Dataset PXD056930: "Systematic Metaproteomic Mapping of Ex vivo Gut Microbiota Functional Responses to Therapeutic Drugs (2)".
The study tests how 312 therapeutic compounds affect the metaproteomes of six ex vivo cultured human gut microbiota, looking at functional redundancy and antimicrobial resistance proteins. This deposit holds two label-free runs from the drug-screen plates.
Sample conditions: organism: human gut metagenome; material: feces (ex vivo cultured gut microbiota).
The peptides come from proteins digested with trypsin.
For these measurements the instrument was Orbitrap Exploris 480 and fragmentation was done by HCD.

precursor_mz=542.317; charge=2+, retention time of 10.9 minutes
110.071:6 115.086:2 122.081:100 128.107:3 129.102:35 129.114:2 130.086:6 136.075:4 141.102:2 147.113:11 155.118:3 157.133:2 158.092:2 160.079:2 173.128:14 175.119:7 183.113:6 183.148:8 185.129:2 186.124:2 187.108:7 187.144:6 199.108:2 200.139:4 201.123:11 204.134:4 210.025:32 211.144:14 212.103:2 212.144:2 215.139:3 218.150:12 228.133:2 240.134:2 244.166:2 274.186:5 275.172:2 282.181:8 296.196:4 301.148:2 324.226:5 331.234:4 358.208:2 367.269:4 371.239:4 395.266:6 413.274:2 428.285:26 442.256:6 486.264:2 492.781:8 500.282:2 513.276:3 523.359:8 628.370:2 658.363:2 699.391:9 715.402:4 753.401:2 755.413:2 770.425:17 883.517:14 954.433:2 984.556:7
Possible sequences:
1) VTLAGRPNAGK (near certain, 98%)
Formula: C46H82N16O14
Monoisotopic mass: 1082.6196 Da
Intensity explained: 35%
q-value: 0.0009
Measured neutral mass: 1082.619 Da
Fragment assignments: y1-H2O (129.102), imm(R) (129.114), y1-NH3 (130.086), y1 (147.113), a2 (173.128), b2-H2O (183.113), y2-H2O (186.124), y2-NH3 (187.108), b2 (201.123), y2 (204.134), y3 (275.172), b3-H2O (296.196), y9++ (442.256), y5 (486.264), y10++ (492.781), y7 (699.391), y8-NH3 (753.401), y8 (770.425), y9 (883.517), y10 (984.556)